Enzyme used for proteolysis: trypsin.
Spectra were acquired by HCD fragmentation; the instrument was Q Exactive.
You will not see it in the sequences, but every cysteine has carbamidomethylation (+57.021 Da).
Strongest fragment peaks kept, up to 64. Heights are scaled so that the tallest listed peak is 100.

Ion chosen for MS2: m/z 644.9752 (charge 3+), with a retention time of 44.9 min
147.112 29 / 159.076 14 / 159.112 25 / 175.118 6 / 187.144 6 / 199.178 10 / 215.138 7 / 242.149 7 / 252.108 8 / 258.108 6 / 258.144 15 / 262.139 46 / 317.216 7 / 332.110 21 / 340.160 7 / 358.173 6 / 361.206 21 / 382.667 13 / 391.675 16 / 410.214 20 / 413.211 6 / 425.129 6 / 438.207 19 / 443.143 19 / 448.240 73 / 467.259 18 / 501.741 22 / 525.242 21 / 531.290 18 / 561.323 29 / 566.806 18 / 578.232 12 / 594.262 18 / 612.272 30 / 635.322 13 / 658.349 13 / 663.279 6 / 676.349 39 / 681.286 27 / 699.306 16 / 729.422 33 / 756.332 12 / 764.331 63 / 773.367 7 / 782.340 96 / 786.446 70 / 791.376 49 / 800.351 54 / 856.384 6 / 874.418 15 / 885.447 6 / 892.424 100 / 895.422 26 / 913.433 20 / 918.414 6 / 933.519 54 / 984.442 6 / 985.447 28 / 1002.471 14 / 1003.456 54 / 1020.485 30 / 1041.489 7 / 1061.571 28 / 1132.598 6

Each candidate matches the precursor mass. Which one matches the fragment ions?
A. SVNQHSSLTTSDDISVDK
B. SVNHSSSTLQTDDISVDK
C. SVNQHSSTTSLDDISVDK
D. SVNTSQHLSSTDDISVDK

It is B, SVNHSSSTLQTDDISVDK. b and y ions matched in the spectrum: 7 for A, 16 for B, 7 for C and 9 for D.

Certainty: secure, 99%
Peak annotations: 147.112 y1; 159.112 a2; 187.144 internal-TL-CO; 215.138 internal-TL; 242.149 internal-LQ; 252.108 internal-NH; 262.139 y2; 332.110 internal-TDD; 361.206 y3; 391.675 b8-H2O^2; 410.214 a4; 438.207 b4; 448.240 y4; 501.741 y9-H2O^2; 525.242 b5; 561.323 y5; 594.262 b6-H2O; 612.272 b6; 676.349 y6; 681.286 b7-H2O; 699.306 b7; 773.367 y7-H2O; 782.340 b8-H2O; 791.376 y7; 800.351 b8; 874.418 y8-H2O; 892.424 y8; 895.422 b9-H2O; 913.433 b9; 1002.471 y9-H2O; 1003.456 y9-NH3; 1020.485 y9; 1041.489 b10